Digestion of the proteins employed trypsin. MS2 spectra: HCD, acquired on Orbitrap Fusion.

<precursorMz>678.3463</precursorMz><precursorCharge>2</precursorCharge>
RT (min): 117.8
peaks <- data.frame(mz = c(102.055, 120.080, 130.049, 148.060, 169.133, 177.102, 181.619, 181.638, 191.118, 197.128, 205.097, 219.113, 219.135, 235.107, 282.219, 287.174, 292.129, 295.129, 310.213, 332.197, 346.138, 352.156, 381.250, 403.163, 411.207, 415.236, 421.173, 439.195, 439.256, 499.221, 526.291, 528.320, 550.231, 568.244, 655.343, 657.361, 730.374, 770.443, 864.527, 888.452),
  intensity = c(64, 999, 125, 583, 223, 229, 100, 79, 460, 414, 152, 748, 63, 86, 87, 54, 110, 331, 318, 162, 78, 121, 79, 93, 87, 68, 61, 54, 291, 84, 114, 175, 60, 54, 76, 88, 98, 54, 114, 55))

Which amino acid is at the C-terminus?
E, that is, glutamate.

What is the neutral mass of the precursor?
It is 1354.678 Da, since (m/z − 1.00728) × 2 gives that value.

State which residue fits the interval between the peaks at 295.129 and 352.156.
Peak-to-peak difference 57.027; matches glycine (G), residue mass 57.021.

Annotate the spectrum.
148.060 [y1]; 295.129 [y2]; 352.156 [y3]; 499.221 [y4]; 219.113 [b2]; 332.197 [b3]; 528.320 [b5]; 770.443 [b7]; 130.049 [y1-H2O]; 568.244 [y5-H2O]; 191.118 [a2]; 169.133 [internal PV-CO]; 177.102 [internal FG-CO]; 197.128 [internal PV]; 205.097 [internal FG]; 235.107 [internal SF]; 292.129 [internal SFG]; 310.213 [internal LPV]; 421.173 [internal ESFG]; 439.195 [internal SFGF]; 439.256 [internal PVIE]; 526.291 [internal PVIES]; 102.055 [immonium E]; 120.080 [immonium F]

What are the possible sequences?
AFLPVIESFGFE (prob. 0.99)